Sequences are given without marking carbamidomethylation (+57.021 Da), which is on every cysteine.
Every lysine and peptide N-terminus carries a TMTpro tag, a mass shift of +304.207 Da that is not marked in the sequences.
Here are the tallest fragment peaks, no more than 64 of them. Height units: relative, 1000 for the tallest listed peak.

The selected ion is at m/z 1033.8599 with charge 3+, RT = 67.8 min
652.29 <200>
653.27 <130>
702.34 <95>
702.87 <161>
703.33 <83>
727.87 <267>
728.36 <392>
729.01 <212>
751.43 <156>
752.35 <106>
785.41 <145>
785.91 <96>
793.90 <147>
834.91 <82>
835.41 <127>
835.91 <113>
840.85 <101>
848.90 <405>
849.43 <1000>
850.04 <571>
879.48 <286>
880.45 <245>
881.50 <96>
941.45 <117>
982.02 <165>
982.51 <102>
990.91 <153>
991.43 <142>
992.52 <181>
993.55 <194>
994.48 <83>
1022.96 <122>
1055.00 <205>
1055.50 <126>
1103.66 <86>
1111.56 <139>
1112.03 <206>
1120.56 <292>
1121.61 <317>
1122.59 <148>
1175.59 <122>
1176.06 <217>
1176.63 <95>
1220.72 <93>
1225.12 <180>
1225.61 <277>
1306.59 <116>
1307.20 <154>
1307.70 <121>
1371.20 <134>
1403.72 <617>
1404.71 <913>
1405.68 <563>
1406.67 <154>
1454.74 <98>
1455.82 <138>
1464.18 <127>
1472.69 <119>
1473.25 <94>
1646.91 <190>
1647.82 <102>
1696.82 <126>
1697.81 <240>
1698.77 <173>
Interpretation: RSEIFTTAEDNQPSVQIQVYQGER
Match probability: 0.90
Alternative assignments: none
Chemical formula: C127[13C]7H212N36[15N]2O46
Calculated monoisotopic mass: 3098.5593 Da
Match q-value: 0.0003
Organism: Streptomyces formicae
Neutral mass: 3098.558 Da
Annotated peaks:
mz,ion
652.29,y5
702.34,y12++
728.36,b10++
751.43,y6
848.90,b12++
879.48,y7
941.45,b14++
992.52,y8
1055.00,b16++
1111.56,b17++ or a7
1120.56,y9
1121.61,b7-H2O
1175.59,b18++
1225.12,b19++
1306.59,y11
1403.72,y12
1454.74,b10
1696.82,b12

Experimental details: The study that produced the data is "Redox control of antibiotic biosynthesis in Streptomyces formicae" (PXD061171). Species: Streptomyces formicae. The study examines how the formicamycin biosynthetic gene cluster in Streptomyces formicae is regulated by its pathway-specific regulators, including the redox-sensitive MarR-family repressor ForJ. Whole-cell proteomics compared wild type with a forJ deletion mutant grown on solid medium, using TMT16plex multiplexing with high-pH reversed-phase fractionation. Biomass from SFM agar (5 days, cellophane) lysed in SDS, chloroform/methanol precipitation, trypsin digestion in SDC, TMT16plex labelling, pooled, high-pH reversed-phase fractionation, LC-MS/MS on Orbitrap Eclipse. Sample conditions: material: whole-cell biomass; medium: SFM agar; time: 5 days growth. The peptides result from digestion with trypsin. Spectra from Orbitrap Eclipse, fragmentation method CID. The fragment scans are low resolution (about ±0.5 m/z).